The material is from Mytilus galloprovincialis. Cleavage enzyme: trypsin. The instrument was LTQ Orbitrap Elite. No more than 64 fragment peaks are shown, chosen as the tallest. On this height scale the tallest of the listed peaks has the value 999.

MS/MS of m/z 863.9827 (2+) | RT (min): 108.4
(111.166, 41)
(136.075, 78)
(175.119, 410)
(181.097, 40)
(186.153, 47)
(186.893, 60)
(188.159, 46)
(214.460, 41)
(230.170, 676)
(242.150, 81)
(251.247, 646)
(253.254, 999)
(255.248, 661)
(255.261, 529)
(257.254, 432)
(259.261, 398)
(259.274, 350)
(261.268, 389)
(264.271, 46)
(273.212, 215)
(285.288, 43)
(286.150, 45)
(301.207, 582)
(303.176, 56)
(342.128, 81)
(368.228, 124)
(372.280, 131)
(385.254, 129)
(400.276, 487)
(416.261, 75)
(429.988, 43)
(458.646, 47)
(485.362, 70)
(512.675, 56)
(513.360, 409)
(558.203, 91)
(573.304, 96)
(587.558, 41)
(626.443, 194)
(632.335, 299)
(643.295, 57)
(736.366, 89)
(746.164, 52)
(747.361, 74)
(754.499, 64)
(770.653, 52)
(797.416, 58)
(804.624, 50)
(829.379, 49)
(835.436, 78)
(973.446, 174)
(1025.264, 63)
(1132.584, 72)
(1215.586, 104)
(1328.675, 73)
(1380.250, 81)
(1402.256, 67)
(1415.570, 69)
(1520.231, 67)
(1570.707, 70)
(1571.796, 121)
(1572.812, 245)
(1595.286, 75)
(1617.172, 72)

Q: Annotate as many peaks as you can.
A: {"175.119": "y(1) +R", "303.176": "y(2) +Q", "416.261": "y(3) +L", "632.335": "y(5) +SE", "747.361": "y(6) +D", "301.207": "b(1) +[TMT6plex]-A", "400.276": "b(2) +V", "513.360": "b(3) +I", "626.443": "b(4) +I", "754.499": "b(5) +Q", "286.150": "y(2)-NH3", "273.212": "a(1)", "372.280": "a(2)", "485.362": "a(3)", "342.128": "internal-PED", "558.203": "internal-PEDSE", "230.170": "tag ion"}

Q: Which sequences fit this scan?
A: [TMT6plex]-AVIIQPEDSELQR
Confidence in the match: firm, 99%
Also possible: none in contention

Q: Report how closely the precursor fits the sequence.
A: Taking 863.9805 as the calculated m/z, the error equals +2.6 ppm.